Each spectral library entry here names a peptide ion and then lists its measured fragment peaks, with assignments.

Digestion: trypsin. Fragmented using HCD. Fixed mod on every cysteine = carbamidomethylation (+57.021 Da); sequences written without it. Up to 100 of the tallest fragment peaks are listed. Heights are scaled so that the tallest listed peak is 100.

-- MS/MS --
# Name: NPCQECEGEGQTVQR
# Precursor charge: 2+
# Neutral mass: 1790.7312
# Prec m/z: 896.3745
MZ | abundance (%) | Annotation
:--- | :--- | :---
133.560 | 18 | 
171.971 | 22 | 
175.119 | 35 | y1
202.474 | 22 | 
301.003 | 26 | 
303.177 | 32 | y2
382.146 | 35 | 
386.148 | 35 | int. PCQ
494.313 | 37 | 
593.633 | 36 | 
593.804 | 33 | 
688.362 | 50 | 
707.818 | 36 | 
799.405 | 36 | y7-H2O
874.437 | 45 | y8
1003.485 | 43 | y9
1020.302 | 42 | 
1163.513 | 100 | y10
1292.542 | 50 | y11
1322.064 | 41 | 
1420.613 | 94 | y12
Reliability: firm

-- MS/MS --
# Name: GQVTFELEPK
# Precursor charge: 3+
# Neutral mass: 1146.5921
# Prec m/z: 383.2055
MZ | abundance (%) | Annotation
:--- | :--- | :---
84.045 | 41 | E-H2O immonium
84.082 | 22 | K-NH3 immonium
85.029 | 1 | 
86.097 | 51 | L/I immonium
87.056 | 1 | 
88.040 | 3 | 
91.055 | 1 | 
101.072 | 5 | Q immonium
101.108 | 4 | K immonium
102.056 | 52 | E immonium
103.055 | 2 | 
104.053 | 2 | 
107.050 | 2 | 
110.072 | 7 | 
116.071 | 2 | 
120.081 | 100 | F immonium
124.040 | 1 | 
128.107 | 2 | 
129.066 | 6 | 
129.103 | 21 | y1-H2O
130.050 | 7 | 
130.087 | 11 | y1-NH3
136.076 | 2 | 
141.066 | 4 | 
147.044 | 4 | 
147.113 | 21 | y1
152.034 | 4 | 
156.077 | 1 | 
157.133 | 2 | 
158.092 | 2 | a2
169.061 | 13 | b2-NH3
173.129 | 5 | int. VT-CO
175.119 | 4 | 
181.097 | 5 | 
183.113 | 6 | int. VT-H2O
184.600 | 2 | 
185.129 | 2 | 
186.088 | 40 | b2
193.113 | 3 | 
197.129 | 7 | 
200.139 | 1 | 
201.124 | 13 | int. VT
203.119 | 2 | 
205.098 | 2 | 
209.091 | 3 | 
209.129 | 2 | 
215.139 | 7 | int. EL-CO
221.128 | 8 | int. TF-CO
222.127 | 1 | 
225.124 | 2 | int. EL-H2O
226.155 | 13 | y2-H2O
227.139 | 2 | y2-NH3
229.119 | 1 | 
231.113 | 2 | int. TF-H2O
240.135 | 5 | 
240.171 | 2 | 
242.113 | 1 | 
243.134 | 4 | int. EL
244.166 | 79 | y2
249.123 | 7 | int. TF
249.674 | 2 | 
257.162 | 1 | a3
266.151 | 1 | 
268.130 | 2 | b3-NH3
271.107 | 4 | 
277.118 | 4 | int. FE
285.156 | 10 | b3
287.135 | 2 | 
288.134 | 5 | 
288.204 | 1 | 
294.146 | 2 | 
304.163 | 2 | 
305.161 | 1 | 
311.173 | 2 | 
312.153 | 2 | 
316.170 | 1 | 
323.169 | 2 | 
330.182 | 2 | 
333.155 | 2 | 
341.183 | 3 | 
351.168 | 5 | 
355.198 | 24 | y3-H2O
368.193 | 6 | b4-H2O
369.176 | 3 | b4-NH3
373.209 | 3 | y3
378.167 | 2 | int. TFE
386.204 | 8 | b4
417.246 | 3 | 
434.205 | 1 | 
470.239 | 3 | 
486.293 | 11 | y4
488.253 | 1 | 
498.236 | 1 | 
498.340 | 3 | 
515.261 | 2 | b5-H2O
516.254 | 1 | 
532.274 | 2 | 
597.324 | 8 | y5-H2O
615.335 | 5 | y5
762.406 | 1 | y6
Reliability: firm

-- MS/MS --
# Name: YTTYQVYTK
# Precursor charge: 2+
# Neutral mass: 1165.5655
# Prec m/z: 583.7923
MZ | abundance (%) | Annotation
:--- | :--- | :---
83.061 | 2 | 
84.045 | 22 | Q-NH3 immonium
84.082 | 23 | K-NH3 immonium
86.097 | 18 | 
87.056 | 7 | 
88.040 | 2 | 
91.055 | 6 | 
101.072 | 24 | Q immonium
101.108 | 2 | K immonium
102.055 | 8 | 
104.053 | 3 | 
107.050 | 2 | 
110.072 | 17 | 
119.050 | 5 | 
120.081 | 16 | 
126.055 | 3 | 
129.103 | 27 | y1-H2O
130.087 | 14 | y1-NH3
136.076 | 100 | Y immonium
141.102 | 3 | 
143.118 | 2 | 
147.113 | 18 | y1
157.133 | 2 | 
162.091 | 3 | 
169.098 | 6 | 
171.076 | 2 | 
175.088 | 3 | 
175.120 | 6 | 
181.097 | 2 | 
183.113 | 3 | 
183.149 | 6 | 
185.092 | 4 | 
186.123 | 2 | 
187.108 | 2 | 
187.144 | 2 | 
192.102 | 37 | 
199.071 | 2 | 
201.124 | 2 | 
202.086 | 5 | 
204.135 | 7 | 
207.093 | 2 | 
207.113 | 44 | 
211.144 | 3 | 
213.088 | 5 | 
219.113 | 2 | 
221.103 | 3 | 
226.082 | 3 | 
227.066 | 4 | 
227.102 | 3 | 
228.134 | 3 | 
230.081 | 3 | 
230.150 | 2 | y2-H2O
235.107 | 8 | 
237.124 | 38 | a2
244.093 | 8 | 
247.108 | 14 | b2-H2O
248.161 | 12 | y2
249.098 | 5 | 
258.145 | 2 | 
260.196 | 2 | 
265.119 | 10 | b2
282.182 | 3 | 
284.124 | 4 | 
292.130 | 6 | 
319.160 | 5 | 
324.120 | 2 | 
330.144 | 4 | 
344.187 | 2 | 
348.156 | 6 | b3-H2O
375.166 | 2 | int. TYQ-H2O
378.140 | 2 | 
391.198 | 5 | int. YQV
393.176 | 8 | int. TYQ
406.193 | 11 | 
411.225 | 15 | y3
456.724 | 3 | 
457.224 | 4 | 
458.211 | 2 | 
475.731 | 2 | 
484.244 | 7 | 
492.244 | 6 | int. TYQV
494.221 | 2 | 
510.292 | 9 | y4
519.278 | 4 | 
568.272 | 2 | 
590.312 | 3 | 
621.327 | 5 | y5-NH3
636.228 | 2 | 
638.355 | 8 | y5
687.368 | 16 | 
801.415 | 8 | y6
802.402 | 8 | 
897.395 | 3 | 
902.464 | 13 | y7
913.424 | 3 | 
914.437 | 3 | 
915.435 | 5 | 
930.439 | 2 | 
931.455 | 4 | 
1003.506 | 7 | y8
Reliability: firm